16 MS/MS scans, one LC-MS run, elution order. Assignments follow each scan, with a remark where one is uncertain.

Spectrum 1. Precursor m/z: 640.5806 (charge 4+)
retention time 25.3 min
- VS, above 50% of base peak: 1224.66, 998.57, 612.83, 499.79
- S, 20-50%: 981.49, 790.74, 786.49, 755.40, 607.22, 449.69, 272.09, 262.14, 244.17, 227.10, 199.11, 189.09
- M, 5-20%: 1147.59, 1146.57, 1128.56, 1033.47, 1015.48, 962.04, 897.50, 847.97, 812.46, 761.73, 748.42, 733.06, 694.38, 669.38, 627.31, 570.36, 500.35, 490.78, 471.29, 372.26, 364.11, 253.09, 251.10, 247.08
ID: TSSSDSAEVAKSALPEPDQSAKKPK isolated at M+1, 99%
Bonds covered: 15 of 24 | Precursor neutral mass: 2558.293 Da (M+1 peak)
Annotation: {"b2": 189.09, "internal PE-CO": 199.11, "internal PE": 227.10, "y2": 244.17, "y3": 372.26, "y9-H2O^2+": 490.78, "y9^2+": 499.79, "y4": 500.35, "y11^2+": 612.83, "internal PDQSAK": 627.31, "y12^2+": 669.38, "y20^3+": 694.38, "y14^2+": 748.42, "y22^3+": 761.73, "y7": 786.49, "y23^3+": 790.74, "y15^2+": 812.46, "y16^2+": 847.97, "y17^2+": 897.50, "y18^2+": 962.04, "y9": 998.57, "y11": 1224.66}

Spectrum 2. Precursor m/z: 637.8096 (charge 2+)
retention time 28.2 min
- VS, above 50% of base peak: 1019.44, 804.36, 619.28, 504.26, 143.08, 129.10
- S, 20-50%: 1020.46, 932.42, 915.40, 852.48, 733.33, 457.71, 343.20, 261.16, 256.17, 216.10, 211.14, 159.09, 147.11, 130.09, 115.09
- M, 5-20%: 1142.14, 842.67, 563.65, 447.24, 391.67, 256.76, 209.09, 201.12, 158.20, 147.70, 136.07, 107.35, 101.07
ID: AALSQANN[+0.9840]GWNK, 95%
Bonds covered: 10 of 11 | Precursor neutral mass: 1273.605 Da
Annotation: {"imm. Q": 101.07, "a2": 115.09, "y1-H2O": 129.10, "y1-NH3": 130.09, "b2": 143.08, "y1": 147.11, "imm. W": 159.09, "internal LS": 201.12, "internal SQ": 216.10, "b3": 256.17, "y2": 261.16, "b4": 343.20, "y3": 447.24, "y4": 504.26, "y5": 619.28, "y6": 733.33, "y7": 804.36, "y8-NH3": 915.40, "y8": 932.42, "y9": 1019.44}

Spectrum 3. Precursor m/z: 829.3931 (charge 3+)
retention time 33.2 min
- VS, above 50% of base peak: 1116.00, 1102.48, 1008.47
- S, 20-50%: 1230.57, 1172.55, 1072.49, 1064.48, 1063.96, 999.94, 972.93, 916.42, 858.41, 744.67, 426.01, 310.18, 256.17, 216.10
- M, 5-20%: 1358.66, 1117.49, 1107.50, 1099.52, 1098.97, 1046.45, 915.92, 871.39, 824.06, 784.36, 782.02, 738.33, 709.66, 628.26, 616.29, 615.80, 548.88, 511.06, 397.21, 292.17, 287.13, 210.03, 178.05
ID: AALSQANN[+0.9840]GWNKKGSSSGGSWSYK, 95%
Bonds covered: 14 of 23 | Precursor neutral mass: 2485.157 Da
Annotation: {"internal SQ": 216.10, "b3": 256.17, "internal SQA": 287.13, "y2-H2O": 292.17, "y2": 310.18, "y3": 397.21, "y12^2+": 615.80, "y7": 784.36, "y16^2+": 858.41, "y8": 871.39, "y17^2+": 915.92, "y17^2+ iso1": 916.42, "y18^2+": 972.93, "y19-NH3^2+": 999.94, "y19^2+": 1008.47, "y20-NH3^2+": 1063.96, "y20^2+": 1072.49, "y11": 1102.48, "y21-NH3^2+": 1107.50, "y21^2+": 1116.00, "y22^2+": 1172.55, "y12": 1230.57, "y13": 1358.66}

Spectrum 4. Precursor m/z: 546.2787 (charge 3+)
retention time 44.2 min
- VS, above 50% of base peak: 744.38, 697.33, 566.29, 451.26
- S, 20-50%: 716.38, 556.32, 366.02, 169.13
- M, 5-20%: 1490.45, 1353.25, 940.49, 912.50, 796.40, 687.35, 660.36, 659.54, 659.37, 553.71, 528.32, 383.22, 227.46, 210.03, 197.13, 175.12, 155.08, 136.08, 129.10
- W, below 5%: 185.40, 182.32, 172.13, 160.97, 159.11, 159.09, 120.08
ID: ALRGSAMGPVMN[+0.9840]YLR, 99%
Bonds covered: 8 of 14 | Precursor neutral mass: 1635.814 Da
Annotation: {"imm. Y": 136.08, "internal GP": 155.08, "internal PV-CO": 169.13, "y1": 175.12, "internal PV": 197.13, "y3": 451.26, "a6": 528.32, "b6": 556.32, "y4": 566.29, "a7": 659.37, "b7": 687.35, "y5": 697.33, "a8": 716.38, "b8": 744.38, "y6": 796.40}

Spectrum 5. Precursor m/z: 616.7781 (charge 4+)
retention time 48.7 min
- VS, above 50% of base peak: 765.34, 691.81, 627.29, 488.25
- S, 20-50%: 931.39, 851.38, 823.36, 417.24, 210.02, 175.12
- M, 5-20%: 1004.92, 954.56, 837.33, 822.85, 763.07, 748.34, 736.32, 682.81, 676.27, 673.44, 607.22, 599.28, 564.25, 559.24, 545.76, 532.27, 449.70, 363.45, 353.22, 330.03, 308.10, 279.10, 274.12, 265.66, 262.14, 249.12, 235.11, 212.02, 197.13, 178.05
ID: MKPVFC[+57.0215]GN[+0.9840]FEYDARESDLER, 99%
Bonds covered: 13 of 19 | Precursor neutral mass: 2463.083 Da
Annotation: {"y1": 175.12, "internal PV": 197.13, "internal YD": 279.10, "internal FC[+57.0215]": 308.10, "y3": 417.24, "y8^2+": 488.25, "y4": 532.27, "y9^2+": 545.76, "y10^2+": 627.29, "y11-H2O^2+": 682.81, "y11^2+": 691.81, "y6": 748.34, "y12^2+": 765.34, "y13^2+": 822.85, "y13^2+ iso1": 823.36, "y14^2+": 851.38, "y15^2+": 931.39, "y16^2+": 1004.92}

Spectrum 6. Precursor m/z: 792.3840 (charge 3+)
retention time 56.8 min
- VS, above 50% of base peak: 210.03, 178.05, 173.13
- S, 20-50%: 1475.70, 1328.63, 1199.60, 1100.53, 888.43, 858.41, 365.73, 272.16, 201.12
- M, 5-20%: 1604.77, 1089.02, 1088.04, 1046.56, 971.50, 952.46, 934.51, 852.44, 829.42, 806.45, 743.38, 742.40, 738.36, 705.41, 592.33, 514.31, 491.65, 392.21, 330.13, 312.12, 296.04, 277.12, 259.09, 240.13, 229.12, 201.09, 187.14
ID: SLAAEEAVEFEVEIDNN[+0.9840]NRPK, 85% / SLAAEEAVEFEVEIDN[+0.9840]NNRPK, 10%
Too few site-determining ions to place the modification firmly.
Bonds covered: 12 of 20 | Precursor neutral mass: 2374.130 Da
Annotation for the first candidate: {"a2": 173.13, "internal AE": 201.09, "b2": 201.12, "internal VE": 229.12, "internal EE": 259.09, "b3": 272.16, "internal EF": 277.12, "internal AEE-H2O": 312.12, "internal AEE": 330.13, "y4": 514.31, "y12^2+": 738.36, "y6": 743.38, "y7": 858.41, "y16^2+": 952.46, "y8": 971.50, "y9": 1100.53, "y10": 1199.60, "y11": 1328.63, "y12": 1475.70, "y13": 1604.77}

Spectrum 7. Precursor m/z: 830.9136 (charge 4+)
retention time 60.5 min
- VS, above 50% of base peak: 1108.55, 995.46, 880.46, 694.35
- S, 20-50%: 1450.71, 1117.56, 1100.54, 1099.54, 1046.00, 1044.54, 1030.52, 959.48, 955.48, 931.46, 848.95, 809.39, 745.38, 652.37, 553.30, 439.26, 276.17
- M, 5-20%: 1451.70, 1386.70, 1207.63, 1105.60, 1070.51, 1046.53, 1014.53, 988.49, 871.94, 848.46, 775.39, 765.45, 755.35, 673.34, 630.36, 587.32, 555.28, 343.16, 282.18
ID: FKPLAGTDEASLDSEPLVENVLWN[+0.9840]GNM[+15.9949]TKK, 90%
Bonds covered: 14 of 29 | Precursor neutral mass: 3319.625 Da
Annotation: {"b2": 276.17, "internal PLA": 282.18, "internal VEN": 343.16, "internal EPLV": 439.26, "internal PLVEN": 553.30, "internal PLAGTD": 555.28, "y15^3+": 587.32, "y6-CH4SO": 630.36, "internal PLVENV": 652.37, "b13^2+": 673.34, "y6": 694.35, "y7-CH4SO": 745.38, "y13^2+": 775.39, "y7": 809.39, "y15-CH4SO^2+": 848.46, "y15-NH3^2+": 871.94, "y15^2+": 880.46, "y8-CH4SO": 931.46, "b9": 959.48, "y17^2+": 988.49, "y8": 995.46, "b10": 1030.52, "y18^2+": 1046.00, "b11-H2O": 1099.54, "b11-NH3": 1100.54, "y9": 1108.55, "b11": 1117.56, "y10": 1207.63, "y12-CH4SO": 1386.70, "y12": 1450.71}

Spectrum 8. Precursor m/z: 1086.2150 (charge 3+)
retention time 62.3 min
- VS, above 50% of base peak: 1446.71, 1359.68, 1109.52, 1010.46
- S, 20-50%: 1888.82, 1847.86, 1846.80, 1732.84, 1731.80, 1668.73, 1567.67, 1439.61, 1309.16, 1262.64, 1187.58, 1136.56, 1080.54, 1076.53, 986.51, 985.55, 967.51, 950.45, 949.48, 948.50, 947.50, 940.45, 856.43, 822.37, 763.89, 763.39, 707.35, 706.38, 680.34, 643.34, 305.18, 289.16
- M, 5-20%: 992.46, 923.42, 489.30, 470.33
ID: LSANKELQTPAKEN[+0.9840]GEVSPWEELSEALSAK, 70%
Precursor neutral mass: 3255.623 Da
Annotation: {"y3": 305.18, "y5": 489.30, "b6": 643.34, "y12^2+": 680.34, "b14^2+": 763.39, "b14^2+ iso1": 763.89, "b16^2+": 856.43, "y9": 947.50, "b18^2+": 949.48, "y10": 1076.53, "precursor-NH3^3+": 1080.54, "y21^2+": 1136.56, "y11": 1262.64, "y12": 1359.68, "y13": 1446.71}

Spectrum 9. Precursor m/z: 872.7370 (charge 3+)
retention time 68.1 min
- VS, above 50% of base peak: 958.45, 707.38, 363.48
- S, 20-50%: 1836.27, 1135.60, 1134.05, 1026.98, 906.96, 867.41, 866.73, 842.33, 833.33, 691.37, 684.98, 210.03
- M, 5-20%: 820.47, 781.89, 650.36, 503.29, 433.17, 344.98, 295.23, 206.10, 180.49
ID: EGYTIHGNTGDQWSDLLGFAVASR with a sodium ion in place of a proton (+21.982 Da) (unlocalised), 40%
Precursor neutral mass: 2615.189 Da
Annotation: {"b4-H2O": 433.17, "y5": 503.29, "y6": 650.36, "y7": 707.38, "y8": 820.47, "b15-H2O^2+": 833.33, "b15^2+": 842.33, "precursor-H2O^3+": 866.73, "y18^2+": 958.45, "y19^2+": 1026.98, "y21^2+": 1134.05, "y11": 1135.60}

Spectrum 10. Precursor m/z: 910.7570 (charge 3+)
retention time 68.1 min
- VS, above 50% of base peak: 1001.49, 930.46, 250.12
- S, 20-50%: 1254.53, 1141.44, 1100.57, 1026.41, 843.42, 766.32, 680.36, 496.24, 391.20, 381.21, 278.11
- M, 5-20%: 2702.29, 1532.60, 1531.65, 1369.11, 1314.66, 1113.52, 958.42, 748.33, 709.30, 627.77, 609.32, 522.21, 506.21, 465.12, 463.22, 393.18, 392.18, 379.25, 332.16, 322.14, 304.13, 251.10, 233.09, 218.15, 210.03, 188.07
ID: NYINGGQ[+0.9840]FDKDYDVVASYAIDYAK, 50% / NYIN[+0.9840]GGQFDKDYDVVASYAIDYAK, 45%
Too few site-determining ions to place the modification firmly.
Precursor neutral mass: 2729.249 Da
Annotation for the first candidate: {"y2": 218.15, "internal SY-H2O": 233.09, "a2": 250.12, "internal SY": 251.10, "b2": 278.11, "internal ASY-H2O": 304.13, "internal ASY": 322.14, "y3": 381.21, "b3": 391.20, "internal ASYA": 393.18, "internal YAID": 463.22, "y4": 496.24, "y5": 609.32, "y6": 680.36, "b7": 748.33, "b13^2+": 766.32, "y7": 843.42, "y8": 930.46, "y9": 1001.49, "y10": 1100.57, "y20^2+": 1113.52, "y12": 1314.66}

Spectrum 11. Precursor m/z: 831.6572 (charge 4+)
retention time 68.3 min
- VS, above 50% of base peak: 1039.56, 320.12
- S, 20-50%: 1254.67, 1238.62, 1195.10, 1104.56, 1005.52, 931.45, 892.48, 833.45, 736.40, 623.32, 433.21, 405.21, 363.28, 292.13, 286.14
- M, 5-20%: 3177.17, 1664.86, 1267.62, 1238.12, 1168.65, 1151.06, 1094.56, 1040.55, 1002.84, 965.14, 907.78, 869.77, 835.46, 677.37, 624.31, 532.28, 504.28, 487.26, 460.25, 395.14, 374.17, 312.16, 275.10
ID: N[+0.9840]GFLVADMSSNFC[+57.0215]SKPVDVSKFGVIYGGAQK, 85%
Bonds covered: 13 of 30 | Precursor neutral mass: 3322.600 Da
Annotation: {"internal VAD": 286.14, "a3": 292.13, "y6^2+": 312.16, "b3": 320.12, "internal FC[+57.0215]S": 395.14, "a4": 405.21, "b4": 433.21, "y5": 460.25, "a5": 504.28, "b5": 532.28, "y6": 623.32, "y13^2+": 677.37, "y7": 736.40, "y8": 835.46, "y9": 892.48, "y25^3+": 907.78, "y26^3+": 931.45, "y10": 1039.56, "y23^2+": 1238.12, "y23^2+ iso1": 1238.62, "y12": 1254.67}

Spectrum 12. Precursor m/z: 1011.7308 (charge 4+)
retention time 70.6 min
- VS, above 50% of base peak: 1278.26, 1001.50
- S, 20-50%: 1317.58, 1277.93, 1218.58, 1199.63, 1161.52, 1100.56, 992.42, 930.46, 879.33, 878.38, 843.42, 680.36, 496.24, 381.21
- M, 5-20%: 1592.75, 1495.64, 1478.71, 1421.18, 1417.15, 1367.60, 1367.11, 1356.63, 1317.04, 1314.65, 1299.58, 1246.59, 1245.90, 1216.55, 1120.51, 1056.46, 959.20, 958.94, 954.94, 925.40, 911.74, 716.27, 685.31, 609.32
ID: VIPSQC[+57.0215]ENYIKNYIN[-17.0265]GGQFDKDYDVVASYAIDYAK, 40% / VIPSQC[+57.0215]ENYIKNYINGGQ[-17.0265]FDKDYDVVASYAIDYAK, 15% / VIPSQC[+57.0215]ENYIKN[-17.0265]YINGGQFDKDYDVVASYAIDYAK, 10%
Too few site-determining ions to place the modification firmly.
Precursor neutral mass: 4042.894 Da
Annotation for the first candidate: {"y3": 381.21, "y4": 496.24, "y5": 609.32, "y6": 680.36, "internal PSQC[+57.0215]EN": 716.27, "y7": 843.42, "y8": 930.46, "b17-NH3^2+": 958.94, "y9": 1001.50, "y10": 1100.56, "y29^3+": 1120.51, "y21^2+": 1161.52, "y11": 1199.63, "y31^3+": 1216.55, "y33^3+": 1277.93, "y33^3+ iso1": 1278.26, "y23^2+": 1299.58, "y12": 1314.65, "y24^2+": 1356.63, "y14": 1592.75}

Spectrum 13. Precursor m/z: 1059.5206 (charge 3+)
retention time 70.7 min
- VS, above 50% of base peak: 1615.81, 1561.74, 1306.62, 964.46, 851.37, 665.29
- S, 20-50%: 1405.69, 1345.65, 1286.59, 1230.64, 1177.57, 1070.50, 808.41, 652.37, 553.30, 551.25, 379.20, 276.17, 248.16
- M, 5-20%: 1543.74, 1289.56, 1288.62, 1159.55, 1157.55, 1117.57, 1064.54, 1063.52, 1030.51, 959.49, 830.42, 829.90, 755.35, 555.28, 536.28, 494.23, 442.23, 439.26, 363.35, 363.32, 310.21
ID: FKPLAGTDEASLDSEPLVENVLWNGN[+0.9840]MTK, 98%
Bonds covered: 19 of 28 | Precursor neutral mass: 3175.540 Da
Annotation: {"y2": 248.16, "b2": 276.17, "internal PLV": 310.21, "y3": 379.20, "internal EPLV": 439.26, "internal VENV": 442.23, "y4": 494.23, "y5": 551.25, "internal PLVEN": 553.30, "internal PLAGTD": 555.28, "internal PLVENV": 652.37, "y6": 665.29, "y14^2+": 808.41, "b16^2+": 829.90, "y7": 851.37, "b9": 959.49, "y8": 964.46, "b10": 1030.51, "y9": 1063.52, "b11": 1117.57, "y10-H2O": 1159.55, "y10": 1177.57, "b12": 1230.64, "y11-H2O": 1288.62, "y11-NH3": 1289.56, "y11": 1306.62, "b13": 1345.65, "y12": 1405.69, "b15-H2O": 1543.74, "b15": 1561.74, "y14": 1615.81}

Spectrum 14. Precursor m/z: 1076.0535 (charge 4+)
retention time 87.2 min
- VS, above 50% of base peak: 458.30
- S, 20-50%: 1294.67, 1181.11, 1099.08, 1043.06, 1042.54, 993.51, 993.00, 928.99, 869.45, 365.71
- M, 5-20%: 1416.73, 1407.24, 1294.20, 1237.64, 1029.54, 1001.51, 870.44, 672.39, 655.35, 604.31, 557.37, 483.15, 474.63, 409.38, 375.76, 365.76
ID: RAQEAVVN[+0.9840]GRPFSETLVEVLYNINEQLQTDDVDVPLTK, 90%
Bonds covered: 10 of 37 | Precursor neutral mass: 4300.185 Da
Annotation: {"y4": 458.30, "y5": 557.37, "b6": 655.35, "y6": 672.39, "b8": 869.45, "b16-NH3^2+": 870.44, "b18^2+": 993.00, "b18^2+ iso1": 993.51, "y9": 1001.51, "b19^2+": 1042.54, "b20^2+": 1099.08, "b22^2+": 1237.64}

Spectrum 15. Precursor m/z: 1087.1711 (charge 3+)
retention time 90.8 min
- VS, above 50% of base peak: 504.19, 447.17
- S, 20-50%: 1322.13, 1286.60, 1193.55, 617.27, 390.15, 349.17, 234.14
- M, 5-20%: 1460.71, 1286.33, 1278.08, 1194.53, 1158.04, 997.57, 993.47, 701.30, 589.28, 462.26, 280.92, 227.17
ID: C[+39.9949]FVGGLAWATNDEDLQRTFSQFGDVIDSK, 40%
Precursor neutral mass: 3258.491 Da
Annotation: {"y2": 234.14, "y3": 349.17, "b3": 390.15, "b4": 447.17, "y4": 462.26, "b5": 504.19, "a6": 589.28, "b6": 617.27, "y20^2+": 1158.04, "y21^2+": 1193.55, "y22-NH3^2+": 1278.08, "y22^2+": 1286.60, "y23^2+": 1322.13}

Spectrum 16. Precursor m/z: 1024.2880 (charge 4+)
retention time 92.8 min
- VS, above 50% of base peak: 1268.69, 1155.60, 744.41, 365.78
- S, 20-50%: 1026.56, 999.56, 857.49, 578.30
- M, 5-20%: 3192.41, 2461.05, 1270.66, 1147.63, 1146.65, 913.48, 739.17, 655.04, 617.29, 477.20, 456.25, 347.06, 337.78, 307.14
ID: AESDLRQLLEIPSEYSVLFLQGGATTQFAALPLNLC[+57.0215]K isolated at M+1, 85%
Bonds covered: 9 of 36 | Precursor neutral mass: 4093.123 Da (M+1 peak)
Annotation: {"y2": 307.14, "y8-NH3^2+": 456.25, "internal PSEY": 477.20, "b10^2+": 578.30, "y6": 744.41, "y7": 857.49, "b8": 913.48, "y9": 999.56, "b9": 1026.56, "y10": 1146.65, "b10": 1155.60, "b11": 1268.69}

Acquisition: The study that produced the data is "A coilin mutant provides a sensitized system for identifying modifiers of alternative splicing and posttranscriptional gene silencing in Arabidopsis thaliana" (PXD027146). The origin of the sample is Arabidopsis thaliana. The sample: strain: Col-0; material: seedlings; time: 2 weeks old. The protease here was trypsin. The instrument was Q Exactive, and the fragmentation method was HCD.